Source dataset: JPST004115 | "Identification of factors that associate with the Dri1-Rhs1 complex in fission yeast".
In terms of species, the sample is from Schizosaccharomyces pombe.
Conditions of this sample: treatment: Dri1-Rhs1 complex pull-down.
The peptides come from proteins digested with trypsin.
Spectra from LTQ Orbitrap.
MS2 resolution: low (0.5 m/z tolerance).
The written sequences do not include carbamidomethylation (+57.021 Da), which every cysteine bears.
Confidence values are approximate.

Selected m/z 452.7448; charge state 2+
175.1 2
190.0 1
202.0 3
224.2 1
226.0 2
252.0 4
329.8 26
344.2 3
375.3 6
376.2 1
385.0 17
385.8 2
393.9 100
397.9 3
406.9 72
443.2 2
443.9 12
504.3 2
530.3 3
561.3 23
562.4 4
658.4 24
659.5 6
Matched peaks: 530.3 (y4), 375.3 (b4), 504.3 (b5 +E), 443.9 (precursor-H2O²⁺), 376.2 (b4+i)
Interpretation: SSAEEILR
Confidence: probable, 85%
Next best: EDVVSSIR (unlikely, 5%)
More than one sequence is compatible with the scan.
Mods: none
Theoretical neutral mass: 903.4662 Da
Mass error: +9.8 ppm
Explained intensity: 8%
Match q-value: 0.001
Source protein: ATP-dependent DNA helicase fml1 (fml1, Q9UT23)
Location: 443-450
Neutral mass: 903.475 Da
Order not fixed by the main ion series: S1-E4, I6-R8